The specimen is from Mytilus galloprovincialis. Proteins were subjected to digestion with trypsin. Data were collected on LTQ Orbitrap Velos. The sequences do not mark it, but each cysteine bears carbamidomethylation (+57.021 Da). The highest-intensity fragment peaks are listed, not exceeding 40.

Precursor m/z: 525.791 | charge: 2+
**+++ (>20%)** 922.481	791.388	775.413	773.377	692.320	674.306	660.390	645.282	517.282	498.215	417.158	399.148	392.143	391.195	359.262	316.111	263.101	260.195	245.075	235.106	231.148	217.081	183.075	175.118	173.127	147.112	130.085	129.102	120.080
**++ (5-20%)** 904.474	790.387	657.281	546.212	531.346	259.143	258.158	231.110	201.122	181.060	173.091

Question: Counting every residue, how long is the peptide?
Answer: It has 9 residues.

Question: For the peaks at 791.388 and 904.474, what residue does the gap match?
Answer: gap=113.086; residue=leucine or isoleucine (L/I); residue mass=113.084

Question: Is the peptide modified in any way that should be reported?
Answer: No, there is none to report.

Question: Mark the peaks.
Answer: 147.11 (y1), 260.20 (y2), 359.26 (y3), 531.35 (y5), 660.39 (y6), 775.41 (y7), 922.48 (y8), 391.20 (b3), 692.32 (b6), 791.39 (b7), 904.47 (b8), 129.10 (y1-H2O), 130.09 (y1-NH3), 258.16 (b2-H2O), 259.14 (b2-NH3), 674.31 (b6-H2O), 773.38 (b7-H2O), 517.28 (prec-NH3(2+)), 173.09 (internal AT), 173.13 (internal TV-CO), 201.12 (internal TV), 217.08 (internal DE-CO), 235.11 (internal FD-CO), 245.08 (internal DE), 263.10 (internal FD), 316.11 (internal DEA), 392.14 (internal FDE), 417.16 (internal DEAT), 120.08 (Imm-F)

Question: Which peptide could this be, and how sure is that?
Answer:
* KFDEATVLK | 99%

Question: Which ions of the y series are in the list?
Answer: y1, y2, y3, y5, y6, y7 and y8.